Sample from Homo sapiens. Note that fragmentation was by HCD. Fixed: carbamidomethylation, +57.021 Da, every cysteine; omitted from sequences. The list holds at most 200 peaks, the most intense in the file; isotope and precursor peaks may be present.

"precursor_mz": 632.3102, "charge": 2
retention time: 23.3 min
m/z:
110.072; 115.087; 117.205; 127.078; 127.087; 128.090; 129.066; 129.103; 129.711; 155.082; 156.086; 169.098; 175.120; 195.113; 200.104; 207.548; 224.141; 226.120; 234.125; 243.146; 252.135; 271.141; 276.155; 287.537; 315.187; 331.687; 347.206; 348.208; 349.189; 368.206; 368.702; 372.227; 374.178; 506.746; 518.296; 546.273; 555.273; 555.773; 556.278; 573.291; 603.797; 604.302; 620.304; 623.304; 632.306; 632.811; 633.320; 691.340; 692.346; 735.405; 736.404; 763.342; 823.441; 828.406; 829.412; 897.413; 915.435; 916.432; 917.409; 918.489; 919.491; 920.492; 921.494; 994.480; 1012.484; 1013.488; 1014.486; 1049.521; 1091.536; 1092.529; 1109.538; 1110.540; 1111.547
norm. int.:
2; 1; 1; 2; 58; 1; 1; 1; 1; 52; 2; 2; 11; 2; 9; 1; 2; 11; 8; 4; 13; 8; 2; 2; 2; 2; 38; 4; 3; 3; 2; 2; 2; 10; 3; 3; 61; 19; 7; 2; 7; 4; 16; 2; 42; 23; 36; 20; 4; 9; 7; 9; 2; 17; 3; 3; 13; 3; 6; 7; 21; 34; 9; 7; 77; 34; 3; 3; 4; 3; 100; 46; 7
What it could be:
1. GPPPSHASADATR, probability 99%
PTMs: none
Formula: C52H82N18O19
Precursor error: +4.3 ppm
Cleavages seen: 9 of 12
Residues whose order the peaks leave open: S8-D10, A11-T12
Peak assignments: y(11) 1109.538; y(10) 1012.484; y(11)^2+ 555.273; a(2) 127.087; b(2) 155.082; y(11) M+1 1110.540; parent^2+ 632.306; y(3) 347.206; y(10) M+1 1013.488; parent^2+ M+1 632.811; y(7) 691.340; y(11)^2+ M+1 555.773; y(8) 828.406; y(6) 620.304; y(9) 915.435; b(3) 252.135; y(1) 175.120; y(10)^2+ 506.746; b(3)-18 234.125; y(11) M+2 1111.547; y(10)-18 994.480; y(11)^2+ M+2 556.278; y(12)^2+ 603.797; b(10) 917.409; y(12)^2+ M+1 604.302; y(11)-18 1091.536; y(3) M+1 348.208; y(7) M+1 692.346; y(10) M+2 1014.486; y(8) M+1 829.412; y(11)-18^2+ 546.273; y(9)-18 897.413; y(9) M+1 916.432; b(4) 349.189; parent-18^2+ 623.304; imm. H 110.072; b(2) M+1 156.086; int. PP 195.113; a(3) 224.141; a(2) M+1 128.090